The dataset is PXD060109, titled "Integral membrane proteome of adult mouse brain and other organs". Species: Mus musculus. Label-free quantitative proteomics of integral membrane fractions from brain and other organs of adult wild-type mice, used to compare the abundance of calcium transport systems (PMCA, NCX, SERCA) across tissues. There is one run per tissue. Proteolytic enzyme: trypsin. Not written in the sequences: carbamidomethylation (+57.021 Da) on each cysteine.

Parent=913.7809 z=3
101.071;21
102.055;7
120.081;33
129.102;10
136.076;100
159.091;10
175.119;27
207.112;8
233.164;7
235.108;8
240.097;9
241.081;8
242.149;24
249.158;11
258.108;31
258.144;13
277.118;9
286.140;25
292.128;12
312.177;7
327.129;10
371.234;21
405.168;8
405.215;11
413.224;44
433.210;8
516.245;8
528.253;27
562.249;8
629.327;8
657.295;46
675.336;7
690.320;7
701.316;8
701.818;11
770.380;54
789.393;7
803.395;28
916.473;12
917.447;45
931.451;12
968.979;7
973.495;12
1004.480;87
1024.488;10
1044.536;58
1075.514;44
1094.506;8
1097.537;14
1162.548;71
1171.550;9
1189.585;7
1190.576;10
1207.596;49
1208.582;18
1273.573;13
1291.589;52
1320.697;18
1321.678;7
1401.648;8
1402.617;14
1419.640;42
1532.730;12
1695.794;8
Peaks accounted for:
- y1, 175.119
- y2, 312.177
- y3, 413.224
- y4, 528.253
- y5, 657.295
- y6, 770.380
- y7, 917.447
- y8, 1004.480
- y9, 1075.514
- y10, 1162.548
- y11, 1291.589
- y12, 1419.640
- y13, 1532.730
- y14, 1695.794
- y17++, 968.979
- y19++, 1097.537
- b3, 286.140
- b6, 675.336
- b7, 803.395
- b8, 916.473
- b9, 973.495
- b10, 1044.536
- b11, 1207.596
- b12, 1320.697
- y11-H2O, 1273.573
- y12-H2O, 1401.648
- y12-NH3, 1402.617
- y12-H2O++, 701.316
- y12-NH3++, 701.818
- y18-NH3++, 1024.488
- b11-H2O, 1189.585
- b11-NH3, 1190.576
- a3, 258.144
- internal AY-CO, 207.112
- internal AY, 235.108
- internal EQ-H2O, 240.097
- internal QL, 242.149
- internal EQ, 258.108
- internal FE, 277.118
- internal GAY, 292.128
- internal YIQ, 405.215
- internal N(deam)GIF, 433.210
- Q immonium, 101.071
- E immonium, 102.055
- F immonium, 120.081
- Y immonium, 136.076
Assignment: IN(deam)GIFEQLGAYIQESASFLEDTHR 98%
Modified residues: deamidation on N2 | Elemental formula: C122H183N31O41 | Intensity explained: 87% | Bonds covered: 20 of 23 | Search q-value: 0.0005 | Residues whose order the peaks leave open: I1-G3, I4-F5